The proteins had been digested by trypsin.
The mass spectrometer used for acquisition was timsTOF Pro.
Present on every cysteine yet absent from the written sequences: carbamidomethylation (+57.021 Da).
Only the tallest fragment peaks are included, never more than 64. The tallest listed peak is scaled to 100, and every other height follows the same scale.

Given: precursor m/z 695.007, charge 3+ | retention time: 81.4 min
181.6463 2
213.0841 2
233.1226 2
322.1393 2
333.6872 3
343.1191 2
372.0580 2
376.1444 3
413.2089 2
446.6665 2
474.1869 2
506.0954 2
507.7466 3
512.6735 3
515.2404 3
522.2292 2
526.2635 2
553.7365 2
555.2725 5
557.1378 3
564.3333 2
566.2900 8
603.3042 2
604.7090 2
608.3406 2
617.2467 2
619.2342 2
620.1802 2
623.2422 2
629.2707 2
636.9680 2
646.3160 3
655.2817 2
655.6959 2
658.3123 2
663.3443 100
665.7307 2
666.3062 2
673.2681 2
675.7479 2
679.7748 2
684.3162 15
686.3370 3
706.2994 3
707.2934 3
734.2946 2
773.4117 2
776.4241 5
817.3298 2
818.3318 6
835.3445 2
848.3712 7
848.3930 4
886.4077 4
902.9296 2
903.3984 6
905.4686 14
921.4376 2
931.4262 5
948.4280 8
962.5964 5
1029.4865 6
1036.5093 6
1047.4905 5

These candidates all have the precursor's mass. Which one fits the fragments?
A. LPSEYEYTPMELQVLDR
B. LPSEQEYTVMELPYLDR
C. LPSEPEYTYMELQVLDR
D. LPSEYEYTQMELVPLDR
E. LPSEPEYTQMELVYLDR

Selected: B, LPSEQEYTVMELPYLDR.

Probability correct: 99%
Explained peaks:
  566.2900 y4
  663.3443 y5
  776.4241 y6
  905.4686 y7
  1036.5093 y8
  555.2725 b5
  684.3162 b6
  948.4280 b8
  1047.4905 b9
  646.3160 y5-NH3
  666.3062 b6-H2O
  1029.4865 b9-H2O
  734.2946 int. PSEQEY